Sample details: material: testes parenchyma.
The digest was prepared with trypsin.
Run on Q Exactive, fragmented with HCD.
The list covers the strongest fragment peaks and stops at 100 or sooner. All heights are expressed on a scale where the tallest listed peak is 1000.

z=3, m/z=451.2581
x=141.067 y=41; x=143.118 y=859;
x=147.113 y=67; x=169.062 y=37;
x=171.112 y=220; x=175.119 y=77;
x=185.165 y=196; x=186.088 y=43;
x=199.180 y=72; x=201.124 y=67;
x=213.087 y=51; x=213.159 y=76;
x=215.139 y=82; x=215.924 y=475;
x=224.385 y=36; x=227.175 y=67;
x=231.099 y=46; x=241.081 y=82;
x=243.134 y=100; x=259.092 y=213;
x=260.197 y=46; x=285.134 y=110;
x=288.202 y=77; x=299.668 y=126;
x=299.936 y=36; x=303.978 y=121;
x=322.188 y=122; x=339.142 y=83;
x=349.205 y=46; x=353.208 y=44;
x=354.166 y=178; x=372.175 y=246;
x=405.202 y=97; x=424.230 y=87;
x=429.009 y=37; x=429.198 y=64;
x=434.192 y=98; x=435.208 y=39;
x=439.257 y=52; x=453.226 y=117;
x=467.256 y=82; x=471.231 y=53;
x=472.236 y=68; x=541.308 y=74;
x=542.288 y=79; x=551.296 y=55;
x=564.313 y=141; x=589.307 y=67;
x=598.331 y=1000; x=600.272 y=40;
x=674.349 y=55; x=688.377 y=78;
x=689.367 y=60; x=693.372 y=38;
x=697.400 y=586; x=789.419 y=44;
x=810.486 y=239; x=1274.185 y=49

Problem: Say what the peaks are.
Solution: y1 = 147.113; y2 = 260.197; y5 = 541.308; y6 = 598.331; y6(2+) = 299.668; y7 = 697.400; y7(2+) = 349.205; y8 = 810.486; b2 = 171.112; b4 = 429.198; b5 = 542.288; y4-NH3 = 467.256; a2 = 143.118; int(LV-CO) = 185.165; int(LL-CO) = 199.180; int(LV) = 213.159; int(LE-CO) = 215.139; int(LL) = 227.175; int(EE-CO) = 231.099; int(EE-H2O) = 241.081; int(LE) = 243.134; int(EE) = 259.092; int(GGSH) = 339.142; int(LEE-H2O) = 354.166; int(LEE) = 372.175

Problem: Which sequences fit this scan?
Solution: GLEELLVGGSHLK
Assignment confidence: near certain, 99%
Other possibilities: -

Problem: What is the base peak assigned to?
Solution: Peak at m/z 598.331, assigned y6: the last 6 residues (GGSHLK), charge 1+.

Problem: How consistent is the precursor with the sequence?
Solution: theoretical_mz=451.2575; error=+1.3 ppm.

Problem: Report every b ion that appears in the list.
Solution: b2, b4 and b5.

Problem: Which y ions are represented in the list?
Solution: y1, y2, y5, y6, y7 and y8.